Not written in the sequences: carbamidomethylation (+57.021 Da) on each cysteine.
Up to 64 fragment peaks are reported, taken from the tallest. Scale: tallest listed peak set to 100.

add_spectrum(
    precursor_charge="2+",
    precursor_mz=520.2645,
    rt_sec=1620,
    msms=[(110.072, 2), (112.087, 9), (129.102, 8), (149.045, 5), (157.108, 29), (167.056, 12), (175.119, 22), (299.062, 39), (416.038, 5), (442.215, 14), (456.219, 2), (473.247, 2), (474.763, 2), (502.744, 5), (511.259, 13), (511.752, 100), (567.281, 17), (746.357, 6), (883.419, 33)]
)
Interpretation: RHCLPNSR
Certainty: 0.99
Modified residues: only the fixed ones; Elemental formula: C41H70N18O12S; Theoretical neutral mass: 1038.5141 Da; Precursor error: +0.3 ppm; Share of listed intensity explained: 76%; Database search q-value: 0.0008; Organism: Pseudomonas putida; Precursor neutral mass: 1038.514 Da; Order not shown by the fragments: C3-L4, P5-S7
Marked peaks: y1 +R 175.119, y4 +PNS 473.247, y6 +CL 746.357, y7 +H 883.419, y7++ 442.215, b4 567.281, y1-H2O 157.108, y4-NH3 456.219, precursor-H2O++ 511.259, precursor-NH3++ 511.752, imm. H 110.072, imm. R-NH3 112.087

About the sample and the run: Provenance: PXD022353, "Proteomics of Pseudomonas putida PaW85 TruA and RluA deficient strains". Taxon: Pseudomonas putida KT2440. Experimental condition: strain: PaW85 (KT2440 isogenic); material: whole cells; genotype: rluA deletion; medium: M9 glucose + casamino acids; time: mid-log phase. The peptides result from digestion with trypsin. For these measurements the instrument was LTQ Orbitrap XL.